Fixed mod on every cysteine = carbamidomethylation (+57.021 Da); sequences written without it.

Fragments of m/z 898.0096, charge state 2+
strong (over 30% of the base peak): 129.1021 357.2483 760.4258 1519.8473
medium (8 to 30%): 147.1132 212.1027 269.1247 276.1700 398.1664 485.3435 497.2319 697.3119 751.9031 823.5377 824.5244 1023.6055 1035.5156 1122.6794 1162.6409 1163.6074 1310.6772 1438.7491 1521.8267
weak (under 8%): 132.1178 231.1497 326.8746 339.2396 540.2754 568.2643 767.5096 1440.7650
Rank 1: FKPNGEVAEGPAIKPLK (good)
Mods: none | Calculated monoisotopic mass: 1794.0040 Da | Error: +0.4 ppm | Matched intensity: 81% | Protein: Rieske [2Fe-2S] oxygenase (BATR1942_02845, A0ABM5LUR7) | Protein positions: 489-505 | Observed mass: 1794.005 Da | Residues whose order the peaks leave open: F1-K2, P3-E6, A8-E9, G10-I13, P15-L16
Ion assignments: 760.4258 y15^2, 129.1021 y1-H2O, 357.2483 y3, 1519.8473 y15, 823.5377 y8, 1023.6055 y10, 398.1664 internal PNGE, 1122.6794 y11, 485.3435 y4, 276.1700 b2, 497.2319 internal PNGEV, 212.1027 internal PN, 751.9031 y15-NH3^2, 1310.6772 b13, 147.1132 y1, 269.1247 internal PNG, 1438.7491 b14, 339.2396 y3-H2O

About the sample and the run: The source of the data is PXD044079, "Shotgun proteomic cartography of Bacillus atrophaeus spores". Organism of origin: Bacillus atrophaeus ATCC 9372. Recorded for this sample: strain: ATCC 9372; material: spores; extract: SDS-PAGE single band, trypsin digest. Proteolysis was carried out with trypsin. Acquired on Q Exactive HF.